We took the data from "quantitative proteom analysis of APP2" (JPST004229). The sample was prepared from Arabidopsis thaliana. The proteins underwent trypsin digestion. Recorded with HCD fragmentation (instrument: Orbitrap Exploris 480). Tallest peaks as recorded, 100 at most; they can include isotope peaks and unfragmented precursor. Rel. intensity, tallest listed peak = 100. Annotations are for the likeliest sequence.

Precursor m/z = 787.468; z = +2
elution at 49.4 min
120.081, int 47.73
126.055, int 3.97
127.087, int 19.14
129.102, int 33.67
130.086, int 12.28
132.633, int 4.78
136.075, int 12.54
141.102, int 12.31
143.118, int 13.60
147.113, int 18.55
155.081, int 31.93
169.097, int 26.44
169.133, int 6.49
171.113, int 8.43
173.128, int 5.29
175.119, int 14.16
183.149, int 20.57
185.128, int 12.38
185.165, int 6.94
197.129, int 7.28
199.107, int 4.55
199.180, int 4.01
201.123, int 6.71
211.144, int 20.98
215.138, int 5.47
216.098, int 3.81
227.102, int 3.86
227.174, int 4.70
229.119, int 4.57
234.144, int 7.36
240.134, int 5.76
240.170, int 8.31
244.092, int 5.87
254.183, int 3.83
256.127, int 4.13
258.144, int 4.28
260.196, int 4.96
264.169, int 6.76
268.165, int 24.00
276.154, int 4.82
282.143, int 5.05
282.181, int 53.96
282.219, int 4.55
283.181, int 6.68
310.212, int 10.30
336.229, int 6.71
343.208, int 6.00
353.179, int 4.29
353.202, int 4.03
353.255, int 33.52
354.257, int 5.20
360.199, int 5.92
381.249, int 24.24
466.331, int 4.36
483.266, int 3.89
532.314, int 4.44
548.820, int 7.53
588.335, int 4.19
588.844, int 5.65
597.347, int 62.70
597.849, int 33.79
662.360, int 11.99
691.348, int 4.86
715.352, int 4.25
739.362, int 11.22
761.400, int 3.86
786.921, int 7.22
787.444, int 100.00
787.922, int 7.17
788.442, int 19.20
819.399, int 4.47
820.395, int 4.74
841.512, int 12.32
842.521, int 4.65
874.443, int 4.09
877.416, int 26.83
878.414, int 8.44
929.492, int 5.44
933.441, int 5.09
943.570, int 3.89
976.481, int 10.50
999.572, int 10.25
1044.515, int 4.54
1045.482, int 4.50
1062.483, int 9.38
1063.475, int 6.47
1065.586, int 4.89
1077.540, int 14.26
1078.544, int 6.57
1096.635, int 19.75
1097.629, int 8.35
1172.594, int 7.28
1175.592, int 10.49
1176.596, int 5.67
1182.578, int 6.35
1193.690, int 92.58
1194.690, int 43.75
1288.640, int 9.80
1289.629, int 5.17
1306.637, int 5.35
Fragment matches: 147.11 is y_1+; 234.14 is y_2+; 841.51 is y_8+; 999.57 is y_10+; 1096.64 is y_11+; 548.82 is y_11++; 1193.69 is y_12+; 597.35 is y_12++; 169.10 is b_2+; 282.18 is b_3+; 381.25 is b_4+; 129.10 is y_1-H2O+; 130.09 is y_1-NH3+; 588.34 is y_12-H2O++; 264.17 is b_3-H2O+; 141.10 is a_2+; 254.18 is a_3+; 353.26 is a_4+; 256.13 is internal PGT; 310.21 is internal PLV; 353.18 is internal PPGT; 283.18 is b_3+ isotope; 354.26 is a_4+ isotope; 597.85 is y_12++ isotope; 842.52 is y_8+ isotope; 1194.69 is y_12+ isotope
Likeliest peptide: APLVPPGTPVINALSK
Assignment confidence: very high
Chemical formula: C73H124N18O20; Theoretical neutral mass: 1572.9239 Da; Bond coverage: 8 of 15; Precursor neutral mass: 1572.921 Da; Order not fixed by the main ion series: A1-P2, G7-T8, P9-L14